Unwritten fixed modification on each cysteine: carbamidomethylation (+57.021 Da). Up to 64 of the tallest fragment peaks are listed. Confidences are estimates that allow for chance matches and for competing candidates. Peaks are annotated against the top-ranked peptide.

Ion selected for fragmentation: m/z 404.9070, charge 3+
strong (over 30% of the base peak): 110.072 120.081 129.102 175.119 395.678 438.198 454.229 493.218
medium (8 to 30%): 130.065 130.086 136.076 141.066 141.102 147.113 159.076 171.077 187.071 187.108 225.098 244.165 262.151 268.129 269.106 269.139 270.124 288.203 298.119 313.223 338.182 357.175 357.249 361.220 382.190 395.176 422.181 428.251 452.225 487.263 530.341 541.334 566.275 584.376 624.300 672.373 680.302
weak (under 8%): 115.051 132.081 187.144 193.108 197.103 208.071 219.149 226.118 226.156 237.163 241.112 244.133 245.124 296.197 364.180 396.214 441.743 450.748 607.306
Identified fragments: y1 at 175.119 | y2 at 288.203 | y3 at 530.341 | y7 2+ at 450.748 | b3 at 313.223 | y7-H2O 2+ at 441.743 | b3-NH3 at 296.197
Proposed sequence: KLAPDGTK[GG]IR
Reliability: fairly confident
Calculated mass: 1211.6986 Da | Share of listed intensity explained: 9% | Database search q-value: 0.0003 | Protein match: Alkyl hydroperoxide reductase/peroxiredoxin (A0A0F7SHL4) | Organism: Phaffia rhodozyma
Probable co-eluting peptide: HMIPSPK (2+, m/z 405.22): y1 at 147.113 | y2 at 244.165 | b2 at 269.106 | b3 at 382.190 | y4 at 428.251 | y5 at 541.334 | b5 at 566.275 | y6 at 672.373

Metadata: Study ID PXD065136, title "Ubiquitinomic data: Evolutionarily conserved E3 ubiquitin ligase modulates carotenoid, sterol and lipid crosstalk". The sample derives from Phaffia rhodozyma. Conditions of this sample: strain: CBS 6938; material: cells; time: 12 h culture; extract: K-ε-GG ubiquitin remnant peptide enrichment. The proteins underwent trypsin digestion. Measured on Q Exactive HF-X (HCD).